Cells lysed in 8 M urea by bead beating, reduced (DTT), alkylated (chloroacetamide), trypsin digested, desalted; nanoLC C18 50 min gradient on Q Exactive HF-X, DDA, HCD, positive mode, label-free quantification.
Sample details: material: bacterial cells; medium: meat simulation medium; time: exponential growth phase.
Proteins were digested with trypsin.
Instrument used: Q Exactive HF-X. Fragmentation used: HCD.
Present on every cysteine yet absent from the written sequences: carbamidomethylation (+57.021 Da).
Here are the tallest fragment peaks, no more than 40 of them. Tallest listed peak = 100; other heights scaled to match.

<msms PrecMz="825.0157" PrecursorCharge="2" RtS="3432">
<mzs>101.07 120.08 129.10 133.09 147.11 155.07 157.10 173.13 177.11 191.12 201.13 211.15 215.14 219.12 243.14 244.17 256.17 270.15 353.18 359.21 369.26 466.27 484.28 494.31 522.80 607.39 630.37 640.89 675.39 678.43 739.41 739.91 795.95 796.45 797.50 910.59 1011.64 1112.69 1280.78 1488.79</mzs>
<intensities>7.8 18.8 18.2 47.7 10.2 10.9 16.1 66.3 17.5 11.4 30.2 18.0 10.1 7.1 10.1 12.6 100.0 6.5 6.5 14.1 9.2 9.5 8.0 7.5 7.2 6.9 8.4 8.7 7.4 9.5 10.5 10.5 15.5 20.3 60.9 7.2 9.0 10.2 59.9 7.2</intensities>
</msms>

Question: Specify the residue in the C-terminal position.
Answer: Lysine, i.e. K.

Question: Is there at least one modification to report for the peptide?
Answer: No modification to report.

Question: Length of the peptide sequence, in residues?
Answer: Number of residues: 16.

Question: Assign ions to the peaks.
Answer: 101.07 -> imm(Q), 129.10 -> a2, 147.11 -> y1, 157.10 -> b2, 201.13 -> y2-NH3, 211.15 -> int LP, 215.14 -> int TI, 256.17 -> b3, 270.15 -> int PAT, 369.26 -> b4, 484.28 -> int PATTI, 640.89 -> y12^2+, 797.50 -> y7, 910.59 -> y8, 1011.64 -> y9, 1112.69 -> y10, 1280.78 -> y12

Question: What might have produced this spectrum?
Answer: {"GVVLPATTIPLQLQAK": "99%"}

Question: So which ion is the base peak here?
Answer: m/z: 256.17 | Ion: b3 | Description: the first 3 residues (GVV), charge 1+